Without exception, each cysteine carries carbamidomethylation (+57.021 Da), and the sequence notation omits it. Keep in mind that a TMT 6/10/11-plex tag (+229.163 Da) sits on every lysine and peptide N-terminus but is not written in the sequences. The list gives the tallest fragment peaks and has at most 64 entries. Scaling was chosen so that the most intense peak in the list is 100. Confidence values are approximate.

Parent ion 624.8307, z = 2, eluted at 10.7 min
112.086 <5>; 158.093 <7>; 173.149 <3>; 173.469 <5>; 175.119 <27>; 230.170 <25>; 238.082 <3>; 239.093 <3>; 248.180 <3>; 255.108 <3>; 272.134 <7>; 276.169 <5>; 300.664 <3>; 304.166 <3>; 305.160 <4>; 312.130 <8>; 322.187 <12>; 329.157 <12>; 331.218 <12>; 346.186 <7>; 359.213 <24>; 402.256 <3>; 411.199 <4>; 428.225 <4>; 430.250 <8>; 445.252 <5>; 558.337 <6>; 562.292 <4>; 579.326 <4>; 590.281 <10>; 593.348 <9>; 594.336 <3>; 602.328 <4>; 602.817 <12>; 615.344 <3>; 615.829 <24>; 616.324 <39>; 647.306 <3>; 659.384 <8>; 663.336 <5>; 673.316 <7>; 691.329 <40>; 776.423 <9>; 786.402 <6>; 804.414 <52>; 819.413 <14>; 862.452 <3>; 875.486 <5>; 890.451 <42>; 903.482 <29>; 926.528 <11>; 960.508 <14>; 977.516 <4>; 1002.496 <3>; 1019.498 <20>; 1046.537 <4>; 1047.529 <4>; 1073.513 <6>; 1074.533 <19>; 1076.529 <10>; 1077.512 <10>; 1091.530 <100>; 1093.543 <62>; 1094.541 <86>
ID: EACTLVGNR
How sure: 99%
Alternative assignments: none found
PTMs: only the fixed ones
Precursor error: -2.1 ppm
Share of listed intensity explained: 51%
Cleavages seen: 8 of 8
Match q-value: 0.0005
Protein match: Elongation factor 3 (CHLRE_04g222700v5, A8ISZ1)
Species: Chlamydomonas reinhardtii
Stretches of unproven order: none
Explained peaks:
112.086 immonium R-NH3
158.093 y1-NH3
175.119 y1
230.170 whole tag
272.134 y2-NH3
329.157 y3-NH3
331.218 a1
346.186 y3
359.213 b1
402.256 a2
428.225 y4-NH3
430.250 b2
445.252 y4
558.337 y5
562.292 a3
590.281 b3
615.829 prec-H2O 2+
616.324 prec-NH3 2+
659.384 y6
663.336 a4
673.316 b4-H2O
691.329 b4
776.423 a5
786.402 b5-H2O
804.414 b5
819.413 y7
875.486 a6
890.451 y8
903.482 b6
960.508 b7

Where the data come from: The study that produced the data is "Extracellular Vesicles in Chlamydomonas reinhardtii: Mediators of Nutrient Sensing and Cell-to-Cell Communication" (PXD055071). Species of origin: Chlamydomonas reinhardtii. The sample: material: extracellular vesicles from culture medium. The digestion used trypsin. Recorded with HCD fragmentation (instrument: Orbitrap Fusion).